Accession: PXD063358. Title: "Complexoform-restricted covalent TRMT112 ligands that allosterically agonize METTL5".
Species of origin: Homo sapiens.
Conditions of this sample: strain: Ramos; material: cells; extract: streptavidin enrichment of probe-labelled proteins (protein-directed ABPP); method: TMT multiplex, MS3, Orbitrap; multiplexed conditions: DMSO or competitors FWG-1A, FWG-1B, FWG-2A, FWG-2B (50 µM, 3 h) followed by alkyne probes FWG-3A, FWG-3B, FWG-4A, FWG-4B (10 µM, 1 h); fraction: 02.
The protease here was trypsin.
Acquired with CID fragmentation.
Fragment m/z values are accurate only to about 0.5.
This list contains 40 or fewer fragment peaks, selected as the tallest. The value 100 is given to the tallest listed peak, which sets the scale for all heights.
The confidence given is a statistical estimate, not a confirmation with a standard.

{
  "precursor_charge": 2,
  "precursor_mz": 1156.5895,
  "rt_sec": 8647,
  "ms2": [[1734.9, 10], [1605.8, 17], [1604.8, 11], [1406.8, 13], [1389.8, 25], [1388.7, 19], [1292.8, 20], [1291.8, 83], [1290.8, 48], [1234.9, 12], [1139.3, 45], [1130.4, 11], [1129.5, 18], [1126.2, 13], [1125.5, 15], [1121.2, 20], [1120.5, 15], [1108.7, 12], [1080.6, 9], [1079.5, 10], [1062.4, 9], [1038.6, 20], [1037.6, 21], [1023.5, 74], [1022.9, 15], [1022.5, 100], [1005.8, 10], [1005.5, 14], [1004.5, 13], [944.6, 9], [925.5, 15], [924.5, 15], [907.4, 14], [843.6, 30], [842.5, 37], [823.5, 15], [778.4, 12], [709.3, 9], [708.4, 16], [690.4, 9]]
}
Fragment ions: y3-H2O at 690.4 | y3 at 708.4 | y3 isotope at 709.3 | b5 at 778.4 | y4 at 823.5 | b6 at 907.4 | y5 at 924.5 | y14++ at 925.5 | b7-H2O at 1004.5 | b7-NH3 at 1005.5 | b7 at 1022.5 | y6 at 1037.6 | b8 at 1079.5 | y9 at 1290.8 | b11 at 1388.7 | b13 at 1604.8
Proposed peptides: {"[TMTpro]-SAGEEEDGPVLTDEQK[TMTpro]": 0.99}
Modifications: a TMTpro tag on the N-terminus and a TMTpro tag on K16; Formula: C85[13C]14H160N20[15N]4O38; Monoisotopic mass: 2311.1676 Da; Intensity explained: 39%; Cleavages seen: 9 of 15; From protein: ADP-ribosylation factor-like protein 6-interacting protein 4 (ARL6IP4, Q66PJ3); Measured neutral mass: 2311.164 Da